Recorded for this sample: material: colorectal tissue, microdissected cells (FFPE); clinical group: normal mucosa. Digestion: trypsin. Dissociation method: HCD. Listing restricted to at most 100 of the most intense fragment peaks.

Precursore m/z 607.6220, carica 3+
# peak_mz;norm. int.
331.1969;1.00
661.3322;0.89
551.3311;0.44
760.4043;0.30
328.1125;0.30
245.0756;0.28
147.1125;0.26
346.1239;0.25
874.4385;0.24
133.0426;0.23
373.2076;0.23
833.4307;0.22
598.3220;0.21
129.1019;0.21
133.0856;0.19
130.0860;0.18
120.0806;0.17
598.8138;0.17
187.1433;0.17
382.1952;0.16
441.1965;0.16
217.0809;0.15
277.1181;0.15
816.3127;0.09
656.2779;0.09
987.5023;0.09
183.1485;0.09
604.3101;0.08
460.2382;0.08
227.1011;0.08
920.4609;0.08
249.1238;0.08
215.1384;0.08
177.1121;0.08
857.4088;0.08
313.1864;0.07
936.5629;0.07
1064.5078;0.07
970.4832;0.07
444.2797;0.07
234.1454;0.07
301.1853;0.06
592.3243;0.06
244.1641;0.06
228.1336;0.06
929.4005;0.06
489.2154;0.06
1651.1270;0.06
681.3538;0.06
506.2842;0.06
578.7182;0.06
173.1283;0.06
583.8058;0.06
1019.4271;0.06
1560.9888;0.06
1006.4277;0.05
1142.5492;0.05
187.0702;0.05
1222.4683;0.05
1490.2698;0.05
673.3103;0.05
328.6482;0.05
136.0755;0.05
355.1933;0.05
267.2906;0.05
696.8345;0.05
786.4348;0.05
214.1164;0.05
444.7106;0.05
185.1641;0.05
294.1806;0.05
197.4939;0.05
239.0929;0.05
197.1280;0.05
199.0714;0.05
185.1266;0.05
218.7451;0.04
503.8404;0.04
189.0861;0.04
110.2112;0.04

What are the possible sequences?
{"N[+0.9840]ETLGGTC[+57.0215]LNVGC[+57.0215]IPSK": "near certain"}

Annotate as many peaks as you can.
y1 = 147.1125 | y2 = 234.1454 | y3 = 331.1969 | y4 = 444.2797 | y5 = 604.3101 | y6 = 661.3322 | y7 = 760.4043 | y8 = 874.4385 | b2 = 245.0756 | b3 = 346.1239 | y1-H2O = 129.1019 | y1-NH3 = 130.0860 | y3-H2O = 313.1864 | y8-NH3 = 857.4088 | y13-NH3(2+) = 673.3103 | b3-H2O = 328.1125 | b4-H2O = 441.1965 | b8-H2O = 816.3127 | b9-H2O = 929.4005 | a2 = 217.0809 | internal TL-CO = 187.1433 | internal TL-H2O = 197.1280 | internal NV = 214.1164 | internal TL = 215.1384 | internal LN = 228.1336 | immonium C(cam) = 133.0426

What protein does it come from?
Dihydrolipoyl dehydrogenase, mitochondrial (DLD, P09622), residues 73 to 89.

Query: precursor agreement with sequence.
Error -0.1 ppm vs. calculated m/z 607.6221.

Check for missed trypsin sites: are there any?
None present.